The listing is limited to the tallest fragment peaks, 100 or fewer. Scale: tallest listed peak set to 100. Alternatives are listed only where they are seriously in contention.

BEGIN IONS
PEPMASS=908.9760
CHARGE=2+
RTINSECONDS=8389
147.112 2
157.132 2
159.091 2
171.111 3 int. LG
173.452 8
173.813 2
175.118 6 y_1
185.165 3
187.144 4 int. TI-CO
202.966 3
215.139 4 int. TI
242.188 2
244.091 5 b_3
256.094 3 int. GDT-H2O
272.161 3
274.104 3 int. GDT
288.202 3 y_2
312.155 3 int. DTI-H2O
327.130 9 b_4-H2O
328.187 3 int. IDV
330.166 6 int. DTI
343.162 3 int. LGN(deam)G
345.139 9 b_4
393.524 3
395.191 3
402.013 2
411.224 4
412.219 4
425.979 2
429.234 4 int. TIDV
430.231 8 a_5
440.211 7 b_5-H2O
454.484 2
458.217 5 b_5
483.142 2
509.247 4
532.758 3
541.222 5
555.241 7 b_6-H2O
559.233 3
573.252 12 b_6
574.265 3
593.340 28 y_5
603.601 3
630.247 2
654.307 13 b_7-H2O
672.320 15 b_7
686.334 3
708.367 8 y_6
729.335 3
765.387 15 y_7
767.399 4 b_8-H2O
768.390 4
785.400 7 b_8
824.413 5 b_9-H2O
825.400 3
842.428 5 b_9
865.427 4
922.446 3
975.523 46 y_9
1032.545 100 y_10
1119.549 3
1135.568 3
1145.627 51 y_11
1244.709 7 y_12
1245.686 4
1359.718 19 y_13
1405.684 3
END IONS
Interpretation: AGDTIDVLGPLGN(deam)GFTLR [99%]
PTMs: deamidation on N13; Calculated mass: 1815.9367 Da; Precursor error: +0.4 ppm; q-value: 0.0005; Observed mass: 1815.937 Da

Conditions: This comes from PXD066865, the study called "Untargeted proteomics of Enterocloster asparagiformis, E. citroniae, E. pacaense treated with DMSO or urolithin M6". The sample: material: cell lysate; treatment: vehicle (DMSO); time: 4 h. The sample was digested using trypsin. The instrument in this experiment was Orbitrap Fusion.